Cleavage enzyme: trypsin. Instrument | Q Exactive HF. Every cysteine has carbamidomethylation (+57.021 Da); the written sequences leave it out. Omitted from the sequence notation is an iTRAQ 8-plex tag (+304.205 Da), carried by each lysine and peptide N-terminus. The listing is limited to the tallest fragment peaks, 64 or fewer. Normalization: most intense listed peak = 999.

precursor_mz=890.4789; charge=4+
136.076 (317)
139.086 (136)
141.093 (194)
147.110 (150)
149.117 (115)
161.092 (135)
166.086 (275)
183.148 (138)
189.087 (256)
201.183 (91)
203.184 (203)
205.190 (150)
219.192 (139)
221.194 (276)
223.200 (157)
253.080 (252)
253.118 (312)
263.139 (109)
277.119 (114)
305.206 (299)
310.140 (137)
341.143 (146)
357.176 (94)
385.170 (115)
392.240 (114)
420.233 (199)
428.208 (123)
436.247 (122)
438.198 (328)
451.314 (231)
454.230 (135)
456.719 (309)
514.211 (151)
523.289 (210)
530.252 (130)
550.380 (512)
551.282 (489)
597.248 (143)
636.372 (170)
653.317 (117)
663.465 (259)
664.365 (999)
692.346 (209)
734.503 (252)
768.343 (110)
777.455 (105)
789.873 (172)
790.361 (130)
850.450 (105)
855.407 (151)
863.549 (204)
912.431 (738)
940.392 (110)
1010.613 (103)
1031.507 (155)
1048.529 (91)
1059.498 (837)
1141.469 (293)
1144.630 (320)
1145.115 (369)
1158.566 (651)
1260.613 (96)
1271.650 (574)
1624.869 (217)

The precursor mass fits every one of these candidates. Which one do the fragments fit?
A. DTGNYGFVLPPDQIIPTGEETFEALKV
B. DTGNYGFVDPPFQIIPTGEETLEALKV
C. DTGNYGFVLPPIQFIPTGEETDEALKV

Answer: A, DTGNYGFVLPPDQIIPTGEETFEALKV.

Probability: 99%
Labelled peaks:
* 136.076 = Y immonium
* 310.140 = internal PPD
* 341.143 = internal PDQ
* 357.176 = internal DQI
* 385.170 = internal PTGE
* 392.240 = a1
* 420.233 = b1
* 438.198 = internal PPDQ
* 454.230 = internal PDQI
* 514.211 = internal PTGEE
* 550.380 = y2
* 551.282 = internal PPDQI
* 663.465 = y3
* 664.365 = internal PPDQII
* 692.346 = b4
* 734.503 = y4
* 855.407 = b5
* 863.549 = y5
* 912.431 = b6
* 1010.613 = y6
* 1031.507 = a7
* 1059.498 = b7
* 1144.630 = y18^2
* 1158.566 = b8
* 1271.650 = b9
* 1624.869 = y12